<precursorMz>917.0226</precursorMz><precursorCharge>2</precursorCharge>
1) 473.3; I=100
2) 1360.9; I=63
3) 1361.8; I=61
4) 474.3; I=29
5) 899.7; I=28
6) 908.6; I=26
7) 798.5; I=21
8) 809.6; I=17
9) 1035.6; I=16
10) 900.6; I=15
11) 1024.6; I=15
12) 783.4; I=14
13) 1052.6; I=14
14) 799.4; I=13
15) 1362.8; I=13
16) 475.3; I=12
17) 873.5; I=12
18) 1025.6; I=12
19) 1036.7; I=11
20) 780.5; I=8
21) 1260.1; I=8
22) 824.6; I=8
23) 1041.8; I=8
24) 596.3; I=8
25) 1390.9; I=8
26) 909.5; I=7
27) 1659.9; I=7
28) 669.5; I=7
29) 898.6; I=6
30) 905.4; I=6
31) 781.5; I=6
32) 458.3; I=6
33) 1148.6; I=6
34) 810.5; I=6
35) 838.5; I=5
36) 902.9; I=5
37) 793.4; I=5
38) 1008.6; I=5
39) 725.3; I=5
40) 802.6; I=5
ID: AAGQVLIRPELPDLGQR
Est. probability: 0.90
Molecular formula: C80H137N25O24
Monoisotopic mass: 1832.0268 Da
Error: +2.1 ppm
Explained intensity: 59%
Cleavages seen: 3 of 16
Precursor neutral mass: 1832.031 Da
Order not shown by the fragments: A1-R8, P9-E10, L11-D13, L14-R17
Annotated peaks:
m/z 473.3: y4
m/z 474.3: y4 13C
m/z 780.5: y7-H2O
m/z 798.5: y7
m/z 799.4: y7 13C
m/z 809.6: b8
m/z 810.5: b8 13C
m/z 1024.6: y9
m/z 1025.6: y9 13C
m/z 1035.6: b10
m/z 1036.7: b10 13C
m/z 1360.9: b13
m/z 1361.8: b13 13C

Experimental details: Derived from Cutibacterium granulosum DSM 20700. The proteins were cleaved with trypsin. Spectra were recorded on Orbitrap Fusion Lumos using CID fragmentation. Fragment masses are of low resolution, good to about 0.5 m/z.